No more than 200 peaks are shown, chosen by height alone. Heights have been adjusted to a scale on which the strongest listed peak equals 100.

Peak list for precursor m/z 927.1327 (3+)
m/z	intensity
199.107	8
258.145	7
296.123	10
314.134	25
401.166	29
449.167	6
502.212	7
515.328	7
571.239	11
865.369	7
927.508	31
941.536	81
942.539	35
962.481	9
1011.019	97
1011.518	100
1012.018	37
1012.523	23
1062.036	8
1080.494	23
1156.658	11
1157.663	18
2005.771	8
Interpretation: AVSPTDSTPPSTHTEDSKPISEINLR - about even
Neutral mass: 2778.376 Da
Peak annotations: 515.33 is y4 | 941.54 is y8 | 1156.66 is y10 | 962.48 is y17++ | 1011.02 is y18++ | 258.15 is b3 | 199.11 is int. PT | 296.12 is int. PTD-H2O | 314.13 is int. PTD | 401.17 is int. SPTD | 502.21 is int. PTDST | 942.54 is y8 isotope | 1011.52 is y18++ isotope | 1012.02 is y18++ 2nd isotope | 1012.52 is y18++ 3rd isotope

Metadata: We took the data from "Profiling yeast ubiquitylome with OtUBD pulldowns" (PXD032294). The sample was obtained from Saccharomyces cerevisiae. Conditions of this sample: material: whole cell lysate, affinity pulldown eluate; medium: YPD; time: mid-exponential phase. enzyme=trypsin. Instrument | Q Exactive.